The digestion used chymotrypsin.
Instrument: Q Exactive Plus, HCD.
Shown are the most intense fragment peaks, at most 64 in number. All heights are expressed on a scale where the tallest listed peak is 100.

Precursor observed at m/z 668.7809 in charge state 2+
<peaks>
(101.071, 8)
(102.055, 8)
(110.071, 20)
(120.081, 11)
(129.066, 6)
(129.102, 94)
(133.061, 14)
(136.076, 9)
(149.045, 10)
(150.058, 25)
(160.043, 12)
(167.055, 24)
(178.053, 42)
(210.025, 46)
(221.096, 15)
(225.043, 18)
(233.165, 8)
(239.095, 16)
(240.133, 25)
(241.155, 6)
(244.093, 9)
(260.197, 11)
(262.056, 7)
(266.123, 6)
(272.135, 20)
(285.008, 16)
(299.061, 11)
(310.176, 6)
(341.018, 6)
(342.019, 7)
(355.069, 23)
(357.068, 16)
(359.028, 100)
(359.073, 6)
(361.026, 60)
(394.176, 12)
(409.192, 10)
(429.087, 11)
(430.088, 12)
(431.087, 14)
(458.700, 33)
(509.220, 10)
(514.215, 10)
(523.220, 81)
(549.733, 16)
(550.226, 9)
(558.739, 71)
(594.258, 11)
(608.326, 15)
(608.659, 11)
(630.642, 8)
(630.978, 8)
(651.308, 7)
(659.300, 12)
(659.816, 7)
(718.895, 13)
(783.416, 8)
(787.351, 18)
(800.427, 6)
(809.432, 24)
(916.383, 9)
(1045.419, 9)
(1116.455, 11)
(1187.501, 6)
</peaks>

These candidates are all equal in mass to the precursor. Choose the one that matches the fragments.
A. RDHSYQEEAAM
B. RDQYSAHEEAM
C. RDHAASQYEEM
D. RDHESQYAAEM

Choice A, RDHSYQEEAAM. The b and y ions that match come to 16 for A, 7 for B, 5 for C and 7 for D.

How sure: 0.99
Ions assigned:
101.071 imm. Q
102.055 imm. E
110.071 imm. H
136.076 imm. Y
150.058 y1
221.096 y2
272.135 b2
394.176 b6 2+
409.192 b3
458.700 b7 2+
514.215 b8-H2O 2+
523.220 b8 2+
549.733 b9-H2O 2+
550.226 y5
558.739 b9 2+
594.258 b10 2+
659.300 b5
787.351 b6
916.383 b7
1045.419 b8
1116.455 b9
1187.501 b10